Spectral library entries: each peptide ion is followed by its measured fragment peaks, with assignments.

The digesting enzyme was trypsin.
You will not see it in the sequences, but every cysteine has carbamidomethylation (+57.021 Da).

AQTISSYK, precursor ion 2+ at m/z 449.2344
84.085	11	?
136.077	14	immonium Y
147.112	10	y1
183.078	20	b2-NH3
200.101	48	b2
310.176	13	y2
330.157	10	?
397.211	15	y3
441.249	7	?
441.725	11	?
484.232	41	y4
491.244	18	?
569.255	11	?
597.327	28	y5
604.310	8	?
605.331	8	?
613.315	9	?
619.285	13	?
680.359	15	y6-H2O
698.326	19	?
698.363	100	y6
698.384	83	?
714.374	8	?
741.383	18	?
742.400	8	?
808.426	13	y7-H2O
809.402	20	y7-NH3
862.432	41	?
877.438	16	?
879.447	43	?
897.413	5	?
Probability: 0.99

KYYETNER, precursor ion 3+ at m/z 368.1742
84.082	19	immonium K-NH3
102.055	11	immonium E
129.102	20	?
136.074	15	immonium Y
167.081	9	?
175.118	20	y1
185.091	9	?
207.110	100	?
235.106	39	?
247.138	14	?
247.150	9	?
286.145	11	?
287.136	9	y2-NH3
292.166	14	b2
299.138	12	int. YY-CO
304.161	43	y2
304.172	13	?
327.134	9	int. YY
350.494	10	?
401.180	36	y3-NH3
418.203	99	y3
419.190	22	?
427.229	11	a3
429.176	9	?
437.207	11	?
438.208	17	b3-NH3
455.230	54	b3
484.212	12	?
502.233	15	y4-NH3
519.251	41	y4
556.271	10	?
584.255	10	?
584.280	32	b4
630.280	19	y5-H2O
639.309	10	?
667.321	9	b5-H2O
685.323	9	b5
735.451	9	?
1067.466	22	?
1084.508	41	?
Probability: 0.99